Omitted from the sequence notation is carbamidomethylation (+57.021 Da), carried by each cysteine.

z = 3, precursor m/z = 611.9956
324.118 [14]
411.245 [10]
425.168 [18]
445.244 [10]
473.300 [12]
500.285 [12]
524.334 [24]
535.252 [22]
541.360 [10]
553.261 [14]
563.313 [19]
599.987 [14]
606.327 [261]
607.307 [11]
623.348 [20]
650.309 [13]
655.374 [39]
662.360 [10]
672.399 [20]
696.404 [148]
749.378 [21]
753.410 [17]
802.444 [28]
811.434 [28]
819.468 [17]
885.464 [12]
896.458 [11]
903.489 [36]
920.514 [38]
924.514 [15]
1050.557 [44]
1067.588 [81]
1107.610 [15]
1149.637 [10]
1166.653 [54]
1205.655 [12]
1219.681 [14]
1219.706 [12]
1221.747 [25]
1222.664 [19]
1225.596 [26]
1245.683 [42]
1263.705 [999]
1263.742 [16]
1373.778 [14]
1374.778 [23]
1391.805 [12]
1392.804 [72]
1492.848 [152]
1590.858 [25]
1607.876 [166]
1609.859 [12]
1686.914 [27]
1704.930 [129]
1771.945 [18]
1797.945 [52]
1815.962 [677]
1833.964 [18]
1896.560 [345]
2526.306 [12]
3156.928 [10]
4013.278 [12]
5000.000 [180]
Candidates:
  EPDSKPIFTFMLRPR (near certain, 99%)
Modified residues: none; Precursor mass error: +2.3 ppm; Matched intensity: 28%; Bonds covered: 8 of 14; Observed mass: 1832.965 Da; Stretches of unproven order: S4-I7, L12-R15
What each peak is: b3-H2O = 324.118; y3-NH3 = 411.245; y4-NH3 = 524.334; y4 = 541.360; int. PIFTF = 606.327; y5-NH3 = 655.374; y5 = 672.399; b7-H2O = 749.378; y6-NH3 = 802.444; y6 = 819.468; b8-H2O = 896.458; y7-NH3 = 903.489; y7 = 920.514; y8-NH3 = 1050.557; y8 = 1067.588; y12 = 1492.848; y13-NH3 = 1590.858; y13 = 1607.876; y14-H2O = 1686.914; y14 = 1704.930; precursor = 1833.964

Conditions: Taxonomy: Adineta vaga. The digestion used trypsin. Acquisition instrument: timsTOF Pro.